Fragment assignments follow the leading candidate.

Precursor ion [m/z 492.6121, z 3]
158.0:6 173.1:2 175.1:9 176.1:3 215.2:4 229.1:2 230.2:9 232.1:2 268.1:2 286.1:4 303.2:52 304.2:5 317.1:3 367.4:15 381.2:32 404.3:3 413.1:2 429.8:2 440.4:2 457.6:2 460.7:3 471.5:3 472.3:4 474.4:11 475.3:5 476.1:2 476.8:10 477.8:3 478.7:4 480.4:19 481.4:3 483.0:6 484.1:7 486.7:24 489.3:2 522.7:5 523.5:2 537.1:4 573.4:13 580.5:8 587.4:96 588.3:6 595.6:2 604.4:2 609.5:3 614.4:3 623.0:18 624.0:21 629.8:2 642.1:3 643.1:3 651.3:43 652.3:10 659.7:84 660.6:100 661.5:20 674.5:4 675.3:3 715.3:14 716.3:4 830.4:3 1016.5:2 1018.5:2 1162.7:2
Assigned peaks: [(175.1, "y1 +R"), (232.1, "y2 +G"), (303.2, "y3 +A"), (489.3, "y5 +GE"), (715.3, "y7 +PE"), (537.1, "y8++ +K[TMT6plex]"), (580.5, "y9++ +S"), (317.1, "b1 +[TMT6plex]-S"), (404.3, "b2 +S"), (381.2, "b3++ +K[TMT6plex]"), (429.8, "b4++ +P"), (522.7, "b6++ +EG"), (587.4, "b7++ +E"), (623.0, "b8++ +A"), (651.3, "b9++ +G"), (286.1, "y3-NH3"), (486.7, "precursor-H2O+++"), (716.3, "y7 13C")]
Candidate: [TMT6plex]-SSK[TMT6plex]PEGEAGR
Probability: 0.99
Modified residues: a TMT 6/10/11-plex tag on the N-terminus and a TMT 6/10/11-plex tag on K3
Elemental formula: C56[13C]8H108N16[15N]2O21
Calculated monoisotopic mass: 1474.8146 Da
Mass error: -0.1 ppm
Share of listed intensity explained: 44%
Bonds covered: 9 of 9
Organism: Homo sapiens
Residues the ladder does not order: none

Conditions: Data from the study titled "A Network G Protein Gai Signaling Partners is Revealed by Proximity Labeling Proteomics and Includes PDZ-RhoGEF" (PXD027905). Organism of origin: Homo sapiens. The study used BioID2 proximity labeling in intact cells to find proteins that selectively interact with the GTP-bound (active) form of Gαi1. Biotinylated proteins from cells expressing BioID2-tagged Gαi1 constructs, including a constitutively active mutant, were compared by TMT 10-plex quantitative proteomics. All conditions are multiplexed in one pooled, fractionated sample. Proteins were subjected to digestion with trypsin. Fragmentation was carried out by CID, with Orbitrap Fusion as the instrument. Low-resolution MS/MS; allow 0.5 m/z on fragment masses.